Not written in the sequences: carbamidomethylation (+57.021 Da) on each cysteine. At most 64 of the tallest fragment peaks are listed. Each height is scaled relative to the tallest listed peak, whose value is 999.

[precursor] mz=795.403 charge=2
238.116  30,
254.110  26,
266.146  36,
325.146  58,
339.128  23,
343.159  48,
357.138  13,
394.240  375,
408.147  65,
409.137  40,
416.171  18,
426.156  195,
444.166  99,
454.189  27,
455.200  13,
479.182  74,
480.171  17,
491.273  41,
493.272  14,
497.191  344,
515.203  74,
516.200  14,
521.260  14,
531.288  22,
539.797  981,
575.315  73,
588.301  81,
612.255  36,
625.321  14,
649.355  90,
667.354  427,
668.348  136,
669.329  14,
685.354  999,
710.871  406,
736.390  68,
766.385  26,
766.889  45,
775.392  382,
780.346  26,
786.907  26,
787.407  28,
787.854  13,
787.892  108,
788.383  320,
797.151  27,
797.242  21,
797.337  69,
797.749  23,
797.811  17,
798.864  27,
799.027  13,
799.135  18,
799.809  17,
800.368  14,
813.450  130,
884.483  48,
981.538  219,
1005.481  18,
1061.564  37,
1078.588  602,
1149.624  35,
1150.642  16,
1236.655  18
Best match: NGNSRRPKAPDSYK
P(correct): 70%
Fragment annotation: b9^2+ 491.273, y9^2+ 531.288, b10^2+ 539.797, b11-18^2+ 588.301, b6 685.354, prec-17^2+ 786.907, prec-17^2+ 13C 787.407, b9 981.538, y9 1061.564, b10 1078.588

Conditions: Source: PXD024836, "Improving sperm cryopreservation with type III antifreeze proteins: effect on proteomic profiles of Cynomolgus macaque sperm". Conditions of this sample: organism: Macaca fascicularis; material: sperm. Peptides were produced with trypsin as the protease. MS instrument: timsTOF Pro.